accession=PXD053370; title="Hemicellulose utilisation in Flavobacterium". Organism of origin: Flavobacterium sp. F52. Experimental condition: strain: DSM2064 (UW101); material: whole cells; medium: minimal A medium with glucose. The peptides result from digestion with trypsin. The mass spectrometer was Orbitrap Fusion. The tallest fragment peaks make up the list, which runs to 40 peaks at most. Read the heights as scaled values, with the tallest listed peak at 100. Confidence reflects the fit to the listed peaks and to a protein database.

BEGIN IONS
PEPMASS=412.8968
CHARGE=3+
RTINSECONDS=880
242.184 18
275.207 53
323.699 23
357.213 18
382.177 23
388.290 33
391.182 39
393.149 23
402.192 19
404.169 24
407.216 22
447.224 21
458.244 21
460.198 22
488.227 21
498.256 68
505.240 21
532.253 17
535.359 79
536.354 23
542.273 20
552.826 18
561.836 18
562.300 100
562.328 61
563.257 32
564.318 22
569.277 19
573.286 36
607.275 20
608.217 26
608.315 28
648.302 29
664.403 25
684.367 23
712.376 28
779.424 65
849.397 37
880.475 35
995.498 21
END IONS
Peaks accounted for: y2 +KK 275.21; y3 +I 388.29; y4 +F 535.36; y5 +E 664.40; y6 +D 779.42; y7 +T 880.48; y8 +D 995.50; y8(2+) 498.26; y9(2+) +K 562.30; b2 +IK 242.18; b3 +D 357.21; b5 +TD 573.29; b7 +EF 849.40; y5-18(2+) 323.70
Best hit: IKDTDEFIKK (prob. 99%)
Modified residues: none
Bond coverage: 8 of 9
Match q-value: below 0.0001
Residues the ladder does not order: none